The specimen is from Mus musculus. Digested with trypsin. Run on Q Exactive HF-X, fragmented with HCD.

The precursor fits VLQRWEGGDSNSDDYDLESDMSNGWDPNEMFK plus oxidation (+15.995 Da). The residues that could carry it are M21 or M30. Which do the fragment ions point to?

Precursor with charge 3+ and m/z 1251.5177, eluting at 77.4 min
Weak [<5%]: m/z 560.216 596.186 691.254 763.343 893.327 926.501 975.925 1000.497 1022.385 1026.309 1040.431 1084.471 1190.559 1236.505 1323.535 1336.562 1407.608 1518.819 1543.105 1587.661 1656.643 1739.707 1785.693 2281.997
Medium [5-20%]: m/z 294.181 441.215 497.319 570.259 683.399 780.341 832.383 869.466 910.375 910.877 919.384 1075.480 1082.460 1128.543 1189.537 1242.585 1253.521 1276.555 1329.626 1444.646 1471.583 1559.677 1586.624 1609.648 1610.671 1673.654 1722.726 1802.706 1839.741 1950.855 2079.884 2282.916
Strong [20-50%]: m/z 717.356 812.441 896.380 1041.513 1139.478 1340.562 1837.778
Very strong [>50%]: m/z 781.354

y(6) at 781.354, y(7) at 896.380 and y(9) at 1139.478 can be explained by M30 but not by M21. Assigned site M30: VLQRWEGGDSNSDDYDLESDMSNGWDPNEM[Oxidation]FK.

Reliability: firm, 99%
Peak assignments:
m/z 781.354: y(6)
m/z 896.380: y(7)
m/z 812.441: b(6)
m/z 717.356: y(6)-64
m/z 1139.478: y(9)
m/z 1837.778: b(16)
m/z 1340.562: y(11)
m/z 1041.513: b(9)
m/z 1559.677: b(14)
m/z 1242.585: b(11)
m/z 1673.654: y(14)
m/z 2079.884: b(18)
m/z 1253.521: y(10)
m/z 1444.646: b(13)
m/z 1950.855: b(17)
m/z 1722.726: b(15)
m/z 441.215: y(3)
m/z 919.384: b(16)^2+
m/z 497.319: b(4)
m/z 1082.460: y(8)
m/z 832.383: y(7)-64
m/z 869.466: b(7)
m/z 683.399: b(5)
m/z 1128.543: b(10)
m/z 1075.480: y(9)-64
m/z 1802.706: y(15)
m/z 1471.583: y(12)
m/z 1329.626: b(12)
m/z 1276.555: y(11)-64
m/z 1586.624: y(13)
m/z 294.181: y(2)
m/z 910.877: b(16)-17^2+
m/z 780.341: b(14)^2+
m/z 1609.648: y(14)-64
m/z 570.259: y(4)
m/z 910.375: b(16)-18^2+
m/z 763.343: y(6)-18
m/z 1407.608: y(12)-64
m/z 1785.693: y(15)-17
m/z 975.925: b(17)^2+
m/z 1236.505: y(10)-17
m/z 1323.535: y(11)-17